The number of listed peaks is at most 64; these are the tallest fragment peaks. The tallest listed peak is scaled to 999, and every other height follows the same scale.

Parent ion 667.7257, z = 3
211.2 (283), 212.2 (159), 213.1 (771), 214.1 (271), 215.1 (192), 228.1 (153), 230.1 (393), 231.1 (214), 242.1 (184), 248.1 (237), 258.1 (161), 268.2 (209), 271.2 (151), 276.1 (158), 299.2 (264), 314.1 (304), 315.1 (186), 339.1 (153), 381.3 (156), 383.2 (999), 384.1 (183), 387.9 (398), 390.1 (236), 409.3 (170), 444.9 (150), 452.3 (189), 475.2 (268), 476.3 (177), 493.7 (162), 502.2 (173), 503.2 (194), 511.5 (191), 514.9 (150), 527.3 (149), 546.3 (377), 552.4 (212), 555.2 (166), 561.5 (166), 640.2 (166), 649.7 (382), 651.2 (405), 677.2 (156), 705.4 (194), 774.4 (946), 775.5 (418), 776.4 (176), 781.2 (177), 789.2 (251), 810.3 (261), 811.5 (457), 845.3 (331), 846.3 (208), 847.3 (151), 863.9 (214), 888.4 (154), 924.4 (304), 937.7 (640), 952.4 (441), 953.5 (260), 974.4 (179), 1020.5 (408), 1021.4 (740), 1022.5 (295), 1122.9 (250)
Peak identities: y2 248.1 | y5 475.2 | y6 546.3 | y7 677.2 | y8 774.4 | y8++ 387.9 | y9 845.3 | y17++ 863.9 | b2 276.1 | b6 705.4 | b9++ 514.9 | b2-H2O 258.1 | y8 13C 775.5 | y9 13C 846.3
ID: KFSLTKPIIQAPMAGGITK, probability 0.99
Elemental formula: C92H157N23O24S | Error: +3.0 ppm | Intensity explained: 24% | Bond coverage: 9 of 18 | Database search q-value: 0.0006 | Taxon: Bacillus subtilis | Precursor neutral mass: 2000.155 Da

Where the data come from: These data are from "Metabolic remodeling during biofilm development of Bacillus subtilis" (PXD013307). Sample from Bacillus subtilis subsp. subtilis NCIB 3610 = ATCC 6051 = DSM 10. Sample details: strain: NCIB 3610; material: pellicle biofilm cells; time: 28 h. Proteins were subjected to digestion with trypsin. Fragmentation was done with HCD. MS2 resolution: low (0.5 m/z tolerance).